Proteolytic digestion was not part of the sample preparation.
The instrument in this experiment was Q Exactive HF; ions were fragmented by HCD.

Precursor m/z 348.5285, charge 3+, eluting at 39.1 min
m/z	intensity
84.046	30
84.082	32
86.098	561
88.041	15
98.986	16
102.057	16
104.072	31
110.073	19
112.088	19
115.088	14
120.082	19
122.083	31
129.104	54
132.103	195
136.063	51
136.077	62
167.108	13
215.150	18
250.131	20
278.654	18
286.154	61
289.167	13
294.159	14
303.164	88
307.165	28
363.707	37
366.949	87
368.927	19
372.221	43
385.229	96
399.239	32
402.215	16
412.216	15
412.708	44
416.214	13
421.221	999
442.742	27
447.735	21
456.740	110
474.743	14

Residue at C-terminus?
L/I, leucine or isoleucine.

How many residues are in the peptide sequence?
9 amino acid residues.

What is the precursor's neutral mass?
Using (m/z − 1.00728) × 3, the mass is 1042.564 Da.

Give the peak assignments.
132.103: y1 +L
286.154: b2 +RE
278.654: b4²⁺ +NR
307.165: b5²⁺ +G
363.707: b6²⁺ +L
421.221: b7²⁺ +D
456.740: b8²⁺ +A
412.216: b7-H2O²⁺
412.708: b7-NH3²⁺
447.735: b8-H2O²⁺
84.046: immonium E-H2O
86.098: immonium L/I
88.041: immonium D
102.057: immonium E
112.088: immonium R-NH3

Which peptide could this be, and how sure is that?
RENRGLDAL 99%

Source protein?
Hexokinase-2 (HK2, P52789), residues 846 to 854.

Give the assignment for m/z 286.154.
m/z 286.154 = b2; the first 2 residues (RE), charge 1+.